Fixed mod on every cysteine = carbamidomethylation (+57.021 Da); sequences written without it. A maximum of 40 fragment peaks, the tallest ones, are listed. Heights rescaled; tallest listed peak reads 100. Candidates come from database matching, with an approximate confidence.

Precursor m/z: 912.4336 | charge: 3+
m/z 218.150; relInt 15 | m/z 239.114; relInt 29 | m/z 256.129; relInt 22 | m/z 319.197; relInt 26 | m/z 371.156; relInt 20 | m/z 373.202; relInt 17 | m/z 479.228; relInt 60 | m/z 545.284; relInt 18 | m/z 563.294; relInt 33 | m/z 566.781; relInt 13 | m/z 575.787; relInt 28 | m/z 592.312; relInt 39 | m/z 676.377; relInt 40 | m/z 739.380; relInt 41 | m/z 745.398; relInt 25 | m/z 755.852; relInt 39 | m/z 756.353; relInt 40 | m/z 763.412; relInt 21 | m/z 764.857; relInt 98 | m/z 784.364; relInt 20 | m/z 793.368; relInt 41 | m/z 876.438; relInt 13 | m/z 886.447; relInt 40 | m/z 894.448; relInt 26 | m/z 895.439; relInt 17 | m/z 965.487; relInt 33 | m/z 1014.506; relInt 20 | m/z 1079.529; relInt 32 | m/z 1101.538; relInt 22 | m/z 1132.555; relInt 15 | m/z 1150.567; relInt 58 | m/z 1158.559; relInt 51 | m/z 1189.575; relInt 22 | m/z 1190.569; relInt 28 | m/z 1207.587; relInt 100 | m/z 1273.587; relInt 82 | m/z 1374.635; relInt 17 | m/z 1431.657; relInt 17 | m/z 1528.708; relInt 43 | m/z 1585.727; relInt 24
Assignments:
  218.150 y2
  239.114 b2
  256.129 internal TGP
  319.197 y3
  371.156 internal PGTN[+0.9840]
  373.202 b8-H2O(2+)
  479.228 y4
  545.284 b6-H2O
  563.294 b6
  566.781 b12-H2O(2+)
  575.787 b12(2+)
  592.312 y5
  676.377 b7
  739.380 y6
  745.398 b8-H2O
  755.852 y14-H2O(2+)
  756.353 y14-H2O(2+) 13C
  763.412 b8
  764.857 y14(2+)
  784.364 y15-H2O(2+)
  793.368 y15(2+)
  876.438 b9-H2O
  886.447 y7
  894.448 b9
  965.487 b10
  1014.506 y8
  1079.529 b11
  1101.538 y9
  1132.555 b12-H2O
  1150.567 b12
  1158.559 y10
  1189.575 b13-H2O
  1190.569 b13-NH3
  1207.587 b13
  1273.587 y11
  1374.635 y12
  1431.657 y13
  1528.708 y14
  1585.727 y15
Matches: {"HTGPGILSMANAGPGTN[+0.9840]GSQFFLCTAK": 0.99}
Intensity explained: 99% | Bonds covered: 21 of 26 | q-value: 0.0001 | Protein's organism: Nematostella vectensis | Precursor neutral mass: 2734.279 Da

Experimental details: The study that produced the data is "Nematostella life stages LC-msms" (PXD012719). Sample from Nematostella vectensis. The proteins were cleaved with trypsin. Instrument: Q Exactive; fragmentation: HCD.